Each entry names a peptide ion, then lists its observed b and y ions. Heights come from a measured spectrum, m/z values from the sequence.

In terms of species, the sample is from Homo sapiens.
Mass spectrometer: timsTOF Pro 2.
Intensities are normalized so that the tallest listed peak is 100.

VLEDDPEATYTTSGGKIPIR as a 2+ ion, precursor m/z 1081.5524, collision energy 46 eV
peak 342.202 / 35 "b3"
peak 385.256 / 46 "y3"
peak 457.229 / 70 "b4"
peak 498.340 / 33 "y4"
peak 572.256 / 100 "b5"
peak 669.309 / 13 "b6"
peak 683.456 / 94 "y6"
peak 740.478 / 34 "y7"
peak 798.352 / 24 "b7"
peak 827.510 / 43 "y8"
peak 869.389 / 27 "b8"
peak 970.436 / 12 "b9"
peak 1029.605 / 14 "y10"
peak 1192.668 / 29 "y11"
peak 1293.716 / 14 "y12"
peak 1364.753 / 29 "y13"
peak 1590.849 / 30 "y15"

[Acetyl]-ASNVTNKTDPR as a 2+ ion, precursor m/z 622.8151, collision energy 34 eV
peak 175.119 / 3 "y1"
peak 272.172 / 100 "y2"
peak 315.130 / 25 "b3"
peak 387.199 / 3 "y3"
peak 414.198 / 28 "b4"
peak 488.246 / 5 "y4"
peak 515.246 / 8 "b5"
peak 616.341 / 5 "y5"
peak 629.289 / 2 "b6"
peak 730.384 / 8 "y6"
peak 757.384 / 1 "b7"
peak 831.432 / 13 "y7"
peak 858.432 / 7 "b8"
peak 930.500 / 3 "y8"
peak 973.458 / 16 "b9"
peak 1044.543 / 8 "y9"
peak 1070.511 / 3 "b10"
peak 1131.575 / 1 "y10"

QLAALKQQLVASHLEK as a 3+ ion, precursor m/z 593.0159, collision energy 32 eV
peak 276.155 / 100 "y2"
peak 307.169 / 13 "y5²⁺"
peak 342.687 / 33 "y6²⁺"
peak 389.239 / 7 "y3"
peak 392.222 / 33 "y7²⁺"
peak 526.298 / 16 "y4"
peak 576.822 / 71 "y10²⁺"
peak 613.330 / 20 "y5"
peak 625.403 / 34 "b6"
peak 684.367 / 29 "y6"
peak 697.412 / 76 "y12²⁺"
peak 753.462 / 39 "b7"
peak 768.449 / 76 "y14²⁺"
peak 783.436 / 29 "y7"
peak 896.520 / 24 "y8"
peak 1152.637 / 15 "y10"

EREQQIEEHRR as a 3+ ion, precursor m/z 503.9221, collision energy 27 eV
peak 286.151 / 23 "b2"
peak 336.159 / 100 "b5²⁺"
peak 363.686 / 61 "y5²⁺"
peak 415.194 / 10 "b3"
peak 420.228 / 30 "y6²⁺"
peak 468.279 / 28 "y3"
peak 543.252 / 29 "b4"
peak 548.286 / 42 "y8²⁺"
peak 612.808 / 51 "y9²⁺"
peak 668.324 / 20 "b10²⁺"
peak 671.311 / 28 "b5"
peak 726.364 / 51 "y5"
peak 913.437 / 42 "b7"
peak 1042.480 / 26 "b8"

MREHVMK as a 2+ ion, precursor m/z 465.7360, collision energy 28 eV
peak 278.153 / 74 "y2"
peak 417.191 / 36 "b3"
peak 514.281 / 42 "y4"
peak 554.250 / 100 "b4"
peak 653.319 / 57 "b5"
peak 784.359 / 33 "b6"

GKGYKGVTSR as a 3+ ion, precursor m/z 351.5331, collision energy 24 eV
peak 324.195 / 39 "y6²⁺"
peak 363.199 / 50 "y3"
peak 406.208 / 32 "b4"
peak 434.238 / 8 "y8²⁺"
peak 462.267 / 49 "y4"
peak 519.289 / 93 "y5"
peak 534.303 / 18 "b5"
peak 647.383 / 100 "y6"

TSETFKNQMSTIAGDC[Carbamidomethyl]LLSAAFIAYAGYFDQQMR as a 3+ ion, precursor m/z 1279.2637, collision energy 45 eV
peak 306.159 / 41 "y2"
peak 562.277 / 83 "y4"
peak 566.246 / 81 "b5"
peak 677.304 / 14 "y5"
peak 824.372 / 17 "y6"
peak 942.927 / 45 "b17²⁺"
peak 1044.457 / 32 "y8"
peak 1114.022 / 45 "b21²⁺"
peak 1115.494 / 41 "y9"
peak 1278.557 / 14 "y10"
peak 1279.617 / 72 "b24²⁺"
peak 1361.149 / 100 "b25²⁺"
peak 1396.667 / 43 "b26²⁺"

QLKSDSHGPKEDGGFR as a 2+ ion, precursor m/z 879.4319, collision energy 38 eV
peak 436.230 / 100 "y4"
peak 551.257 / 71 "y5"
peak 572.304 / 23 "b5"
peak 659.336 / 84 "b6"
peak 796.395 / 44 "b7"
peak 808.395 / 57 "y7"
peak 905.448 / 30 "y8"
peak 962.469 / 76 "y9"
peak 1186.560 / 51 "y11"
peak 1322.634 / 41 "b12"
peak 1388.619 / 44 "y13"

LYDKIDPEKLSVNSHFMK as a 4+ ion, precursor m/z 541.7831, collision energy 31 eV
peak 278.153 / 79 "y2"
peak 425.222 / 100 "y3"
peak 520.277 / 35 "b4"
peak 551.793 / 29 "b9²⁺"
peak 562.281 / 42 "y4"
peak 608.335 / 43 "b10²⁺"
peak 633.361 / 28 "b5"
peak 649.313 / 27 "y5"
peak 660.342 / 33 "y11²⁺"
peak 708.869 / 70 "y12²⁺"
peak 748.388 / 30 "b6"
peak 944.485 / 37 "y16²⁺"
peak 949.456 / 12 "y8"
peak 1062.540 / 14 "y9"
peak 1416.730 / 12 "y12"